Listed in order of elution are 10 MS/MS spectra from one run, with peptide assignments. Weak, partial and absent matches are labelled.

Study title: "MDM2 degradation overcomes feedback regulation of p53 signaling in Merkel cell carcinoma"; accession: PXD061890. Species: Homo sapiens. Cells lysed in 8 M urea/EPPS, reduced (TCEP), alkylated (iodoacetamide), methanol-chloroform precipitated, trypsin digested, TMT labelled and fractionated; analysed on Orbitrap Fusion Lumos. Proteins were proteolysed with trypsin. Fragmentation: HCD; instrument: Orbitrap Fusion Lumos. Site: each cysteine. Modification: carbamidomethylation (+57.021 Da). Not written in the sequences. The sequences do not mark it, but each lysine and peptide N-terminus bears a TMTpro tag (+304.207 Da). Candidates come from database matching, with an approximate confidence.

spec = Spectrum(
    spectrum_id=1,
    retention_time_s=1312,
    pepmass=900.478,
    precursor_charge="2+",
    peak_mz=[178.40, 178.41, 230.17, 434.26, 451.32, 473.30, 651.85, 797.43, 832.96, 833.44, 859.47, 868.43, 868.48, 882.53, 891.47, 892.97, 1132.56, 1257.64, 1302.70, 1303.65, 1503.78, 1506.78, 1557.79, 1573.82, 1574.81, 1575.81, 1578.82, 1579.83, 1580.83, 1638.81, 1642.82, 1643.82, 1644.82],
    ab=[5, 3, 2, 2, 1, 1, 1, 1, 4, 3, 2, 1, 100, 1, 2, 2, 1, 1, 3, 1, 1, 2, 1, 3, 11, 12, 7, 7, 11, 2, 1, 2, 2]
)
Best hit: unknown
Measured neutral mass: 1798.941 Da

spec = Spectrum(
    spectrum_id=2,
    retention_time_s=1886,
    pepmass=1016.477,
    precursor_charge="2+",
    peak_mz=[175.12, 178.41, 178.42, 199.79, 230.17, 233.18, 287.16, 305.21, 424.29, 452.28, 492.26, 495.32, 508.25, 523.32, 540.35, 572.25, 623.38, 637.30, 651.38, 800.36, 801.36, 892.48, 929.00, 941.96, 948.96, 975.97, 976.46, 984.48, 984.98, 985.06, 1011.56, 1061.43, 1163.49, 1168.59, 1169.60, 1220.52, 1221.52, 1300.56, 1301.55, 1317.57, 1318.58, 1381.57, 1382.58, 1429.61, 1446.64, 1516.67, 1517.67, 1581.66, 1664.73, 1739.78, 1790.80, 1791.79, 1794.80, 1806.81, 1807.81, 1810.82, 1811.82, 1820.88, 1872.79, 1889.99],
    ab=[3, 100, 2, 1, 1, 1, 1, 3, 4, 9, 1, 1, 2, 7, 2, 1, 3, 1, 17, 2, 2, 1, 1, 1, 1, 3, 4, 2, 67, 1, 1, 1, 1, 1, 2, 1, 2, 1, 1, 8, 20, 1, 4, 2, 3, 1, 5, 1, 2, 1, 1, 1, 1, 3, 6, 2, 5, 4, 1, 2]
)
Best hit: FAQPGSFEYEYAM[Dioxidation]R (40%)
Measured neutral mass: 2030.939 Da
Explained peaks: b3+ = 651.38, b1+ = 452.28, b2+ = 523.32, a1+ = 424.29, y1+ = 175.12, a3+ = 623.38, tag ion = 305.21, b8+ = 1168.59, y11+ = 1381.57, a2+ = 495.32, y4+ = 572.25, b6+ = 892.48

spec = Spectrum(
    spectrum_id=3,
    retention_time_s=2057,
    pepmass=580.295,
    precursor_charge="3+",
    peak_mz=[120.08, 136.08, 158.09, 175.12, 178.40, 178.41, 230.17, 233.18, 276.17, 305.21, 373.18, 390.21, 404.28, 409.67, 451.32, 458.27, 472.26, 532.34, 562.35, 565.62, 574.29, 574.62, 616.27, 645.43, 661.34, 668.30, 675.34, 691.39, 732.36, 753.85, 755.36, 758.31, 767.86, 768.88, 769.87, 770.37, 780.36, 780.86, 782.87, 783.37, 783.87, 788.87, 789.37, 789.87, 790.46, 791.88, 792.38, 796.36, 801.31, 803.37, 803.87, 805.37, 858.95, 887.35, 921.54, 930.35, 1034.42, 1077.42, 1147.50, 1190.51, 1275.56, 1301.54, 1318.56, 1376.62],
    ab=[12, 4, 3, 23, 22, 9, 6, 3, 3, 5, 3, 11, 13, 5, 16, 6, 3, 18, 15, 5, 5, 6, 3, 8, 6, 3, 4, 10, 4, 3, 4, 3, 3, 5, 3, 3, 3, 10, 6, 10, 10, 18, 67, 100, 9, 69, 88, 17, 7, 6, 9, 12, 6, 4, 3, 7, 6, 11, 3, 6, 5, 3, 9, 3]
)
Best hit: VQIFEYNENTR and a sodium ion in place of a proton (+21.982 Da), position not fixed by the fragments (90%)
From protein: Nucleoporin SEH1 (SEH1L, Q96EE3) | Measured neutral mass: 1737.863 Da
Explained peaks: y1+ = 175.12, b2+ = 532.34, y6+ = 796.36, b1+ = 404.28, immonium F = 120.08, y3+ = 390.21, y8-NH3+ = 1077.42, y10-NH3+ = 1318.56, b3+ = 645.43, y7-NH3+ = 930.35, parent-NH3+++ = 574.62, y9-NH3+ = 1190.51, parent-H2O+++ = 574.29, tag ion = 305.21, immonium Y = 136.08, y1-NH3+ = 158.09, y2+ = 276.17, y3-NH3+ = 373.18, y5-NH3+ = 616.27, y10++ = 668.30

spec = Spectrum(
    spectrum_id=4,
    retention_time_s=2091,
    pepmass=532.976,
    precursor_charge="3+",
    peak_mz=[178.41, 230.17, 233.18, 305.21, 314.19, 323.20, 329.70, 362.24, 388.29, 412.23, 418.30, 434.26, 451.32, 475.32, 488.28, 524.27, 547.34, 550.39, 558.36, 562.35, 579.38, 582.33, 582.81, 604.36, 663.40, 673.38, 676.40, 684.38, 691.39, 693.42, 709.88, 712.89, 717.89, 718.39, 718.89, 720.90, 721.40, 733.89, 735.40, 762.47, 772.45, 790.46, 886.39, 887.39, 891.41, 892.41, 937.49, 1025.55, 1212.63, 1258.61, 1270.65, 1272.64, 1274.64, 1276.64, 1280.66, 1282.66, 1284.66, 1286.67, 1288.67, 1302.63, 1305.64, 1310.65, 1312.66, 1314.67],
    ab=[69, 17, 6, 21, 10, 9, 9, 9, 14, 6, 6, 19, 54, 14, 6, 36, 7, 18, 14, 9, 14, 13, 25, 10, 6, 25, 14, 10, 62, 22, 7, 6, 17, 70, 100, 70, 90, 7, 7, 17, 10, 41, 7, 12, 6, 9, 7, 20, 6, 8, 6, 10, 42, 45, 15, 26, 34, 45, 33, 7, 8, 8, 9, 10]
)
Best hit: EIISYDVK with a sodium ion in place of a proton (+21.982 Da); the site is not settled (40%)
Measured neutral mass: 1595.906 Da
Explained peaks: y1+ = 451.32, tag ion = 305.21, b1+ = 434.26, y2+ = 550.39, y7++ = 582.33, b2+ = 547.34, y5+ = 937.49

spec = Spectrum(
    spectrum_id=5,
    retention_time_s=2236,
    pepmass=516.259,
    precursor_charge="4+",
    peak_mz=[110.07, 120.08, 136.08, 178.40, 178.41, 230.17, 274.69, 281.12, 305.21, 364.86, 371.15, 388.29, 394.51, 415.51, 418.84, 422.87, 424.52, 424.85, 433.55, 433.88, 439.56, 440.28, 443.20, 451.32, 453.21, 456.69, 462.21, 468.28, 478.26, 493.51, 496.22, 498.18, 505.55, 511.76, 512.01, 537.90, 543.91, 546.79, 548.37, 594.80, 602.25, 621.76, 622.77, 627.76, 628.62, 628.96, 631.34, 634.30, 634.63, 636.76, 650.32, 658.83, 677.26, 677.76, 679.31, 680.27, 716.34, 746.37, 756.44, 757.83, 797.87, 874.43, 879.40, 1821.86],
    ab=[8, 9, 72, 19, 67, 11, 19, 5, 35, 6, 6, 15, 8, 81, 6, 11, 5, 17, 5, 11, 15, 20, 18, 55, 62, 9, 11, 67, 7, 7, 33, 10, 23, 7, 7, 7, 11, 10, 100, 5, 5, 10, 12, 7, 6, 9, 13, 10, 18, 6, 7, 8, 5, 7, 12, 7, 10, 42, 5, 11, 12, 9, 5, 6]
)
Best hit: YYDQICSIEPK plus a calcium ion in place of two protons (+37.947 Da), site not determined (90%)
From protein: Programmed cell death 6-interacting protein (PDCD6IP, Q8WUM4) | Measured neutral mass: 2061.007 Da
Explained peaks: y2+ = 548.37, immonium Y = 136.08, b1+ = 468.28, y1+ = 451.32, b3+ = 746.37, tag ion = 305.21, a1+ = 440.28, y2++ = 274.69, b2+ = 631.34, y10++ = 797.87, y9++ = 716.34, b4+ = 874.43, y8++ = 658.83, parent-H2O++++ = 511.76, parent-NH3++++ = 512.01, y8-NH3++ = 650.32, y7++ = 594.80

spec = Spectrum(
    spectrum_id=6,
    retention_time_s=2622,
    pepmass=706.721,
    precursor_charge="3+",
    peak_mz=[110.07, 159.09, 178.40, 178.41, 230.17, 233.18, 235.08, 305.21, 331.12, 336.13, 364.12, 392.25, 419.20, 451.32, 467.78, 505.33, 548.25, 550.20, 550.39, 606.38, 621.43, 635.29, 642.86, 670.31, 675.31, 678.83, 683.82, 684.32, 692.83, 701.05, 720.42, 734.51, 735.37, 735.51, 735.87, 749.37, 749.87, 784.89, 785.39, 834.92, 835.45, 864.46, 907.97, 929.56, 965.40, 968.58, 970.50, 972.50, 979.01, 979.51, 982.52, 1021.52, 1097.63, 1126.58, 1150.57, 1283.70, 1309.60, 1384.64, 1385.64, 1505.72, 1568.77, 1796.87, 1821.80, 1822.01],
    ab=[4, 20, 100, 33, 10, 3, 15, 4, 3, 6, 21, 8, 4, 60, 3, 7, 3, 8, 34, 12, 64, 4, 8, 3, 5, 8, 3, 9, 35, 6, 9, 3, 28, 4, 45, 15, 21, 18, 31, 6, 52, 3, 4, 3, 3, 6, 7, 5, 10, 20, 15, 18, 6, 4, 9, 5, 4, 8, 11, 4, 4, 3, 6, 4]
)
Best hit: SLTNDWED[Dehydrated]HLAVK (85%)
Monoisotopic mass: 2117.1402 Da | Measured neutral mass: 2117.141 Da
Explained peaks: y3+ = 621.43, y1+ = 451.32, b5+ = 835.45, b9++ = 692.83, y2+ = 550.39, b11++ M+1 = 785.39, ED[Dehydrated]H internal = 364.12, b10++ M+1 = 749.87, immonium W = 159.09, b11++ = 784.89, b6+ = 1021.52, b10++ = 749.37, D[Dehydrated]H internal = 235.08, b3+ = 606.38, b9+ M+1 = 1385.64, b4+ = 720.42, b7+ = 1150.57, b9-NH3++ = 684.32, b1+ = 392.25, b9+ = 1384.64, WED[Dehydrated]H internal = 550.20, b2+ = 505.33, y6+ = 968.58, y7+ = 1097.63, y8+ = 1283.70, tag ion = 305.21, D[Dehydrated]HLA internal = 419.20, b11+ = 1568.77, immonium H = 110.07, y4+ = 734.51, b9-H2O++ = 683.82, TND internal = 331.12

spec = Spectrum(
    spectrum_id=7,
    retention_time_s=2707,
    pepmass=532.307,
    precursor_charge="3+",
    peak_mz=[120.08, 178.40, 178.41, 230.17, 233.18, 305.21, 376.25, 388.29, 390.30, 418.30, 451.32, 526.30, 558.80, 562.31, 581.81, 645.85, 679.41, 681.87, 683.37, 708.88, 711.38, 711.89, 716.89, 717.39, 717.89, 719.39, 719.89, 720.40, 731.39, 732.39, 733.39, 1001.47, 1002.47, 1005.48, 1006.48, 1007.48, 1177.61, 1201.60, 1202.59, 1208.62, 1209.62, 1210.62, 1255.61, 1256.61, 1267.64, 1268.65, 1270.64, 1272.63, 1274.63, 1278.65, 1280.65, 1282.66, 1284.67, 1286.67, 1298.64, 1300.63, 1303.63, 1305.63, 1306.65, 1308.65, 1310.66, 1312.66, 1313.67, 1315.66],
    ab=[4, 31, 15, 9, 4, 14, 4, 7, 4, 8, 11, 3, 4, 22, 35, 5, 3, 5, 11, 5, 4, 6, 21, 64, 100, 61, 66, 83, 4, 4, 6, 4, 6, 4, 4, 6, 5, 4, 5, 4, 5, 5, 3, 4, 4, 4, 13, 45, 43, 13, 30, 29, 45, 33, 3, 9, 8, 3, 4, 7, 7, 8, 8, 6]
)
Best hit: no reliable match
Measured neutral mass: 1593.899 Da

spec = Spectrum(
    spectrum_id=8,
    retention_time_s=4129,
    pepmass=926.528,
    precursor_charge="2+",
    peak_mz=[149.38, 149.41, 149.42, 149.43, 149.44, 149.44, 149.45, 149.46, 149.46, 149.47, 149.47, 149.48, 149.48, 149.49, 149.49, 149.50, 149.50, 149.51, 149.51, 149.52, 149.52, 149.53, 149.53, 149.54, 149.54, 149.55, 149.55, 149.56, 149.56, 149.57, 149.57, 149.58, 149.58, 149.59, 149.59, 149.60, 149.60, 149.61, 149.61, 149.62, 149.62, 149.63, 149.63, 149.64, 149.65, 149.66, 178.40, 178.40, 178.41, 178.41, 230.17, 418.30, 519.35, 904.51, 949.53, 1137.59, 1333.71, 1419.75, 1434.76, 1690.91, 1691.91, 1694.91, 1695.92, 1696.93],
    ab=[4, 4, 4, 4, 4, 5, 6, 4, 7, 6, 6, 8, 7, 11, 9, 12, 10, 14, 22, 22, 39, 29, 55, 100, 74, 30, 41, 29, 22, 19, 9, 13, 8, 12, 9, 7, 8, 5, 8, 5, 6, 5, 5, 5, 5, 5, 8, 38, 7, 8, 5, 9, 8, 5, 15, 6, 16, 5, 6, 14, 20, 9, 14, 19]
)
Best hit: LTPVPDSFFAK and a sodium ion in place of a proton (+21.982 Da), position not fixed by the fragments (40%)
Measured neutral mass: 1851.041 Da
Explained peaks: y9+ = 1333.71, b6+ = 949.53, b1+ = 418.30, b2+ = 519.35, y10+ = 1434.76, y7+ = 1137.59

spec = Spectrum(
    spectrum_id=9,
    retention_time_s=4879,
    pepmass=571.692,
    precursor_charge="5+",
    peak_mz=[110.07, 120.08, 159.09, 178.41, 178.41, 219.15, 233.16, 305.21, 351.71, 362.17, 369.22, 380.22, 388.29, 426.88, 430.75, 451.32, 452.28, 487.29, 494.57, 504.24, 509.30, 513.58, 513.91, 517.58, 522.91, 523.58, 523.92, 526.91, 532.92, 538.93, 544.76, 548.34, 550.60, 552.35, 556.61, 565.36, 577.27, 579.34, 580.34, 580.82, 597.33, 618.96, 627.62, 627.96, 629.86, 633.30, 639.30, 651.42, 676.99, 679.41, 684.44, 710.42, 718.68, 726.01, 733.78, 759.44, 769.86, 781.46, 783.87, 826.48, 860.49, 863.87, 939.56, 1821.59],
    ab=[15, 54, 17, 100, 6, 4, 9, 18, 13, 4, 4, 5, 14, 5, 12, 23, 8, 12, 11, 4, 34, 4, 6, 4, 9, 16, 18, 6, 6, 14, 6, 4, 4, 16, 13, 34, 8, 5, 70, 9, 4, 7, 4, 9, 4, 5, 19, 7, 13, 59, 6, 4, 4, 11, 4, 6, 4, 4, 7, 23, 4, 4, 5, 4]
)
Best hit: FGAVFLWDSGSSVGEITGHNK with a calcium ion in place of two protons (+37.947 Da); the site is not settled (90%)
From protein: WD repeat-containing protein 1 (WDR1, O75083) | Measured neutral mass: 2853.424 Da
Explained peaks: b3+ = 580.34, b4+ = 679.41, immonium F = 120.08, y2+ = 565.36, b2+ = 509.30, b5+ = 826.48, y1+ = 451.32, y15+++ = 639.30, tag ion = 305.21, immonium W = 159.09, a3+ = 552.35, immonium H = 110.07, y3++ = 351.71, y16+++ = 676.99, y5++ = 430.75, y6++ = 487.29, y17+++ = 726.01, b1+ = 452.28, y14+++ = 577.27, a4+ = 651.42, y4+ = 759.44, y4++ = 380.22, b6+ = 939.56, y5+ = 860.49, y2-NH3+ = 548.34, y9++ = 629.86

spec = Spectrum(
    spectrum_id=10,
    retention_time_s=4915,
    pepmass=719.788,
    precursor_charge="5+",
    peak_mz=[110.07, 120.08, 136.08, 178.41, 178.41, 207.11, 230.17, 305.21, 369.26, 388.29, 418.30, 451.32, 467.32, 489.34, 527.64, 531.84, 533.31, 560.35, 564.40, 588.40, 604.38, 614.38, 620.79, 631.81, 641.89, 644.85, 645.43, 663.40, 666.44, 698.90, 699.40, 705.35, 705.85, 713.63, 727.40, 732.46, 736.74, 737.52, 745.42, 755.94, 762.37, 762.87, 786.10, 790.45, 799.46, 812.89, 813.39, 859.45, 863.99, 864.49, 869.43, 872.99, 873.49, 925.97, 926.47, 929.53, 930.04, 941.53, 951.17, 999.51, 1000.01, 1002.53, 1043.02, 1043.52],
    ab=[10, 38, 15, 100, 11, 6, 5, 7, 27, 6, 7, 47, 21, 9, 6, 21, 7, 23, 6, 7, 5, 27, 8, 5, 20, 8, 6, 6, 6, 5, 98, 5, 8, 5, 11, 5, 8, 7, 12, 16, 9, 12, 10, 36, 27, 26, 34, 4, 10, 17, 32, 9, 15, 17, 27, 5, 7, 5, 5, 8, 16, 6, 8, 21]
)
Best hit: KPVEGYDISFLITNFHTEQMYK and a sodium ion in place of a proton (+21.982 Da), position not fixed by the fragments (90%)
From protein: Actin-related protein 2/3 complex subunit 4 (ARPC4, P59998) | Measured neutral mass: 3593.904 Da
Explained peaks: b7++ = 699.40, y1+ = 451.32, immonium F = 120.08, b9-H2O++ = 790.45, y10++ M+1 = 813.39, y11++ = 869.43, b1++ = 369.26, y12++ M+1 = 926.47, y2+ = 614.38, b9++ = 799.46, y10++ = 812.89, b5++ = 560.35, b3++ = 467.32, b4++ = 531.84, b6++ = 641.89, y12++ = 925.97, b10-H2O++ M+1 = 864.49, y13++ M+1 = 1000.01, b8++ = 755.94, immonium Y = 136.08, y4+ = 873.49, y3+ = 745.42, y9++ M+1 = 762.87, b10-H2O++ = 863.99, immonium H = 110.07, y9++ = 762.37, b10++ = 872.99, y14++ = 1043.02, y13++ = 999.51, y8++ M+1 = 705.85, b1+ = 737.52, tag ion = 305.21, b11++ M+1 = 930.04, b11++ = 929.53, y8++ = 705.35, y7++ = 631.81